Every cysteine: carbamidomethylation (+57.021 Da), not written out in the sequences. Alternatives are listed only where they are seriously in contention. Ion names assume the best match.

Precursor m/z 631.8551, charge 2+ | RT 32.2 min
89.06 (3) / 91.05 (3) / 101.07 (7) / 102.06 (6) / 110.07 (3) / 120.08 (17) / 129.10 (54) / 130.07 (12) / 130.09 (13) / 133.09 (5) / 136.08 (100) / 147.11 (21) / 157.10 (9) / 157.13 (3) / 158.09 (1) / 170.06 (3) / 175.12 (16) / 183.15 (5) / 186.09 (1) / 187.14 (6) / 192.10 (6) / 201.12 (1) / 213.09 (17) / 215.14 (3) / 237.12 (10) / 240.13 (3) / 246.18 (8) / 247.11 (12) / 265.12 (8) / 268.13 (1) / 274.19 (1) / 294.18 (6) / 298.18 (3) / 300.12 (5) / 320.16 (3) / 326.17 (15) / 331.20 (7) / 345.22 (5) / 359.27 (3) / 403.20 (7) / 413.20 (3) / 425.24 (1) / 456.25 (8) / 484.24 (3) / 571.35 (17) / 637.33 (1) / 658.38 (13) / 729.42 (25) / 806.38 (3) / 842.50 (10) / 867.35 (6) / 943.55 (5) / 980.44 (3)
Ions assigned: y1 +K (147.11); y2 +V (246.18); y3 +I (359.27); y5 +PD (571.35); y6 +S (658.38); y7 +A (729.42); y8 +L (842.50); y9 +T (943.55); b2 +GV (157.10); b3 +Y (320.16); y1-NH3 (130.09); b4-H2O (403.20); a2 (129.10); int TL-CO (187.14); int PD (213.09); int TL (215.14); int YT-CO (237.12); int YT-H2O (247.11); int YT (265.12); int SPD (300.12); int PDI (326.17); int SPDI (413.20); Imm-Y (136.08)
Best hit: GVYTLASPDIVK
Estimated confidence: very high, 99%
PTMs: none; Chemical formula: C58H95N13O18; Calculated monoisotopic mass: 1261.6918 Da; Precursor mass error: +3.0 ppm; Share of listed intensity explained: 72%; Backbone bonds with an ion: 9 of 11; Organism: Leishmania mexicana; Measured neutral mass: 1261.696 Da; Stretches of unproven order: G1-V2, P8-D9

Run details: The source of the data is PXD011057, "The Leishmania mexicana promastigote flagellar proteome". The sample analysed here came from Leishmania mexicana MHOM/GT/2001/U1103. The sample: run type: fraction series; time: promastigote stage; material: deflagellated cell bodies; extract: detergent-soluble (1% octylglucoside supernatant); fraction: gel slice 3. Digested with trypsin. The mass spectrometer was Q Exactive.